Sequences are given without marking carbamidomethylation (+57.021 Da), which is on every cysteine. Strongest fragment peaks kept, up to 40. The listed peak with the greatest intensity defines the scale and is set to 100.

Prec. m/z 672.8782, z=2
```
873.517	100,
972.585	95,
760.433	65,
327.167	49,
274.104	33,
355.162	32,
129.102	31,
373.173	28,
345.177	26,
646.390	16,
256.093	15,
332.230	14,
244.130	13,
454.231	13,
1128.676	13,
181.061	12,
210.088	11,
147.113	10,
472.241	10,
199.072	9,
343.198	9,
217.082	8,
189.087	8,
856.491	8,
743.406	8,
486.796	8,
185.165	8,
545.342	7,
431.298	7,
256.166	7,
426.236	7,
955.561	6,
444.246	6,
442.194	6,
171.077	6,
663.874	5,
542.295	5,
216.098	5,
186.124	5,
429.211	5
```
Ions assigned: 873.517 (y8), 972.585 (y9), 760.433 (y7), 274.104 (b3), 355.162 (b4-H2O), 129.102 (y1-H2O), 373.173 (b4), 345.177 (a4), 646.390 (y6), 256.093 (b3-H2O), 332.230 (y3), 244.130 (internal-SGV), 454.231 (b5-H2O), 1128.676 (y11), 147.113 (y1), 472.241 (b5), 199.072 (b2-H2O), 343.198 (internal-SGVV), 217.082 (b2), 189.087 (a2), 856.491 (y8-NH3), 743.406 (y7-NH3), 486.796 (y9^2), 545.342 (y5), 431.298 (y4), 256.166 (internal-GVV), 955.561 (y9-NH3), 444.246 (a5), 663.874 (parent-H2O^2), 216.098 (internal-NT), 186.124 (internal-GK), 429.211 (internal-NTNV)
Proposed peptides: {"ESGVVINTNVGKK": "firm"}
Mods: none; Share of listed intensity explained: 86%; Bond coverage: 10 of 12; Taxon: Mus musculus; Observed mass: 1343.742 Da; Cleavage: one end was not made by the enzyme

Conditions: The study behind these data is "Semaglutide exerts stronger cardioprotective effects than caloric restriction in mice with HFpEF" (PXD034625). The sample originates from Mus musculus. Conditions of this sample: material: blood plasma. The peptides result from digestion with trypsin. Peptides were fragmented with HCD.